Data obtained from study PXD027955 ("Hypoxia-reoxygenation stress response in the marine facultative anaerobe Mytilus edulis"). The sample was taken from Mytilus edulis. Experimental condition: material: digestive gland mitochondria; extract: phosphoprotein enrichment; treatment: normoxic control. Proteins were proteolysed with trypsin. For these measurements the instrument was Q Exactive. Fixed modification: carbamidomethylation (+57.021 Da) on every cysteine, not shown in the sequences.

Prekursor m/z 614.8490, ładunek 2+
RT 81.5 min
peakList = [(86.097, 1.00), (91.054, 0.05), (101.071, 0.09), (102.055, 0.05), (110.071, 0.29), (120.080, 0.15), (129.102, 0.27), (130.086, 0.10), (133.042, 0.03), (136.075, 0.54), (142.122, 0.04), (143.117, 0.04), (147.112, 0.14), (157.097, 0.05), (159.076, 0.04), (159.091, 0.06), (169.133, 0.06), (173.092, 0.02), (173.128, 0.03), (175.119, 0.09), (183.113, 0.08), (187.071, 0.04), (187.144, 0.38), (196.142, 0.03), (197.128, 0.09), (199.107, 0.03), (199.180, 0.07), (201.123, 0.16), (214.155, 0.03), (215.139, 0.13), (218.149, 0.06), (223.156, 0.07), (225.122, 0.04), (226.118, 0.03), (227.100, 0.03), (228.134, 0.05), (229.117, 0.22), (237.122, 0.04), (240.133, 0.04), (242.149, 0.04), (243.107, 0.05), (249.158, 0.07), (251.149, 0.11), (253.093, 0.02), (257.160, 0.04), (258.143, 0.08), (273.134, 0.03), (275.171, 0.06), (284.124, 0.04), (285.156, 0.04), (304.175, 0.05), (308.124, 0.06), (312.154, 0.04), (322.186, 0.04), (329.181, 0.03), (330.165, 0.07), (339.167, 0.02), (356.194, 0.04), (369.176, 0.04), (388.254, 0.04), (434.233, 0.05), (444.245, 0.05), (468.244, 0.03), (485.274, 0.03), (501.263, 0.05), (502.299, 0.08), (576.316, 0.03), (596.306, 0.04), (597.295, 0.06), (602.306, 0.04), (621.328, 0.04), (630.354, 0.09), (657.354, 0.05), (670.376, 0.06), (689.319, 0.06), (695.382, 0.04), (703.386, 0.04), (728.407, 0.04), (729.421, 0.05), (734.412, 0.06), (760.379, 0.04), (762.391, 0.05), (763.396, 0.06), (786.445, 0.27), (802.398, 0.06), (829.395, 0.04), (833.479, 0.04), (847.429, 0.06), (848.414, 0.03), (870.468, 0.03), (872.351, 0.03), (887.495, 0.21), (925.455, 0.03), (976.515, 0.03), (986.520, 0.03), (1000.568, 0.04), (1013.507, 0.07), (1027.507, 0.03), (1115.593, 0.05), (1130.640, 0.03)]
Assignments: {"y(1)": 147.112, "y(2)": 275.171, "y(3)": 388.254, "y(4)": 502.299, "y(5)": 630.354, "y(6)": 729.421, "y(7)": 786.445, "y(8)": 887.495, "y(8)++": 444.245, "y(9)": 1000.568, "y(10)": 1115.593, "b(2)": 229.117, "y(1)-H2O": 129.102, "y(1)-NH3": 130.086, "y(2)-H2O": 257.160, "y(2)-NH3": 258.143, "y(4)-NH3": 485.274, "y(8)-NH3": 870.468, "a(2)": 201.123, "internal GVQ": 285.156, "internal DLT-H2O": 312.154, "internal DLT": 330.165, "internal QNL": 356.194, "imm. L/I": 86.097, "imm. Q": 101.071}
Candidates:
* LDLTGVQNLQK (almost certain, 99%)
Chemical formula: C53H93N15O18; Precursor error: +0.9 ppm; Explained intensity: 41%; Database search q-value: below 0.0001; Source protein: SPTA (MEDL_68691, A0A8S3VPY6); Location: 748-758; Order not fixed by the main ion series: none